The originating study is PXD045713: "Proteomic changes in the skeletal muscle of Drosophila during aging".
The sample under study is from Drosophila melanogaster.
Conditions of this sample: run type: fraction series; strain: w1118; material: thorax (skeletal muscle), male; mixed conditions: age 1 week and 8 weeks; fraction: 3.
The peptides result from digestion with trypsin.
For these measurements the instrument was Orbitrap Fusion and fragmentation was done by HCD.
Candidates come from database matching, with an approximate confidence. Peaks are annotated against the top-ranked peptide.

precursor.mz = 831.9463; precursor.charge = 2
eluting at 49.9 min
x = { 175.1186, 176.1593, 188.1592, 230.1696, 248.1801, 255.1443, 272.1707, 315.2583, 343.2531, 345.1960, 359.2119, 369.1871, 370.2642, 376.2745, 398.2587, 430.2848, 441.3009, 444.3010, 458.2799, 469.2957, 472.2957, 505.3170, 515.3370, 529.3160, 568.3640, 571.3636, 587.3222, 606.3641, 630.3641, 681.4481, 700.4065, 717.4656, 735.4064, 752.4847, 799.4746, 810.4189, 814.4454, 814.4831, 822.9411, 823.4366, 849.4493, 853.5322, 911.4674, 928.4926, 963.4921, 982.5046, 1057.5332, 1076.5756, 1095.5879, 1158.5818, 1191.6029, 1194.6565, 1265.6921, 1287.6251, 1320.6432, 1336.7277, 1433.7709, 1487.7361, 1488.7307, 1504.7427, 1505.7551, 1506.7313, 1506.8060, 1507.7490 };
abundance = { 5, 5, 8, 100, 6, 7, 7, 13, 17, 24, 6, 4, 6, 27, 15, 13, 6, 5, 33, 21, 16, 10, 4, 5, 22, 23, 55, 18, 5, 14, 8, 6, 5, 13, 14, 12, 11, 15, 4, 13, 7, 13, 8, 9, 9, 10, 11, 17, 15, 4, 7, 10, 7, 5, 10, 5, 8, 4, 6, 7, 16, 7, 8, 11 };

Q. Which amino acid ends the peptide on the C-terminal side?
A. Lysine (K)

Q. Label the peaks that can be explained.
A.
y1: 376.2745
y2: 505.3170
y3: 606.3641
y4: 735.4064
y5: 849.4493
y6: 963.4921
y7: 1076.5756
y8: 1191.6029
y9: 1320.6432
b1: 343.2531
b2: 472.2957
b3: 587.3222
b4: 700.4065
b5: 814.4454
b6: 928.4926
b7: 1057.5332
b8: 1158.5818
b9: 1287.6251
b6-NH3: 911.4674
a1: 315.2583
a2: 444.3010
parent-H2O++: 822.9411
parent-NH3++: 823.4366
cleaved tag: 230.1696

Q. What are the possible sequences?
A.
1. [TMT6plex]-LEDLNNETEK[TMT6plex] - secure